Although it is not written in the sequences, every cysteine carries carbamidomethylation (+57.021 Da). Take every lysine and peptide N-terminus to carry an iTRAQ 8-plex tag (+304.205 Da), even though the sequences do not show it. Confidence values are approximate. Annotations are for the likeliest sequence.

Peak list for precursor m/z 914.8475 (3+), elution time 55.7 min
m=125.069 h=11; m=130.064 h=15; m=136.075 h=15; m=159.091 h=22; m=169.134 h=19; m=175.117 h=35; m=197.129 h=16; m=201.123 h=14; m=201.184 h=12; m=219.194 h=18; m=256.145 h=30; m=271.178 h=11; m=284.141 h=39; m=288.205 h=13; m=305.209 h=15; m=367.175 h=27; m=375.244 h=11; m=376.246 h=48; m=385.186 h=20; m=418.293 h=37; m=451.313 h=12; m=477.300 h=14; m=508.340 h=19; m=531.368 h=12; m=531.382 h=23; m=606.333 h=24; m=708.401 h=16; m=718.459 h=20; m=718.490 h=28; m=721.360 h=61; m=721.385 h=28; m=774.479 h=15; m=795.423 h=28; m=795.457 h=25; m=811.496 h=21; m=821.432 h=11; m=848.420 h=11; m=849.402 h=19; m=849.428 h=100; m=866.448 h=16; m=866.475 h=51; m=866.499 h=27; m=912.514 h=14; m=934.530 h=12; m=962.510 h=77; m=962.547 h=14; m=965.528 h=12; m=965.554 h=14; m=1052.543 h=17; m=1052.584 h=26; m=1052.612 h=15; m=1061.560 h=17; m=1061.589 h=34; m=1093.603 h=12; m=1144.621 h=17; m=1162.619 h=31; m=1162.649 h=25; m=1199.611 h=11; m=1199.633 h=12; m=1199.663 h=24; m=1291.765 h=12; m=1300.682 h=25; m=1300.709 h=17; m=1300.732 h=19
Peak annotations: imm W = 159.091, b1 = 418.293, y1 = 451.313, y2 = 508.340, b2 = 531.382, y4 = 718.490, b4 = 774.479, b7 = 1093.603, y9 = 1291.765
Ranked matches: {"IIWGFGDGSTIPVFETPIGK": 0.90}
Mods: only the fixed ones
Elemental formula: C116[13C]14H200N28[15N]2O34
Bond coverage: 8 of 19
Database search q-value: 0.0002
Observed mass: 2741.521 Da

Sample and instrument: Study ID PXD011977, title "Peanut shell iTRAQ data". The material is from Arachis hypogaea. The sample: run type: fraction series; material: shell; extract: high-pH reversed-phase peptide fraction; itraq channels: mixed treatment conditions. The enzyme used for digestion was trypsin. The peptides were measured on TripleTOF 5600.